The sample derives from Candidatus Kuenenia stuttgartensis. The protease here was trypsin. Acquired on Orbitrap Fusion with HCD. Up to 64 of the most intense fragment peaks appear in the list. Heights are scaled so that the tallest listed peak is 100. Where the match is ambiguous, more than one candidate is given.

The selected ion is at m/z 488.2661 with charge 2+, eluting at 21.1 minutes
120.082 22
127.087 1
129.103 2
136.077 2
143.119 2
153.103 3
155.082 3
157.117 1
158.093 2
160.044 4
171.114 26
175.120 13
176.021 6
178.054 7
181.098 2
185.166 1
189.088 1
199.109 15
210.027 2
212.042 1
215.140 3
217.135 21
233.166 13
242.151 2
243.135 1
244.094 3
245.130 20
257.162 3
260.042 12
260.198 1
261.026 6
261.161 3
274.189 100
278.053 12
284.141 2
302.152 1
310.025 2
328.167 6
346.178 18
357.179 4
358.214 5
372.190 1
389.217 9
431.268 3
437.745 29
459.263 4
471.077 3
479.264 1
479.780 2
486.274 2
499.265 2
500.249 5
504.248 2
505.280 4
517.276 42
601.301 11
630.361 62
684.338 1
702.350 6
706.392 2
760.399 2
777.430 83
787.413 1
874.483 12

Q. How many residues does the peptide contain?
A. The peptide has 8 residues.

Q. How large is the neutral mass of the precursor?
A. Taking the proton mass 1.00728 off the m/z and then multiplying by 2 gives 974.518 Da.

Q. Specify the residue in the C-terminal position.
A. R, that is, arginine.

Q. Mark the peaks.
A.
120.082	Imm-F
158.093	y1-17
171.114	a2
175.120	y1
181.098	b2-18
199.109	b2
217.135	internal PF-28
233.166	internal FI-28
242.151	internal IQ
244.094	internal QD
245.130	internal PF
257.162	y2-17
261.161	internal FI
274.189	y2
328.167	b3-18
346.178	b3
357.179	internal IQD
358.214	internal PFI
372.190	y3-17
389.217	y3
431.268	a4
437.745	y7^2
459.263	b4
479.264	precursor-18^2
486.274	internal PFIQ
499.265	y4-18
500.249	y4-17
504.248	internal FIQD
517.276	y4
601.301	internal PFIQD
630.361	y5
684.338	b6-18
702.350	b6
760.399	y6-17
777.430	y6
874.483	y7

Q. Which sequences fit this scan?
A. TPFIQDVR (high)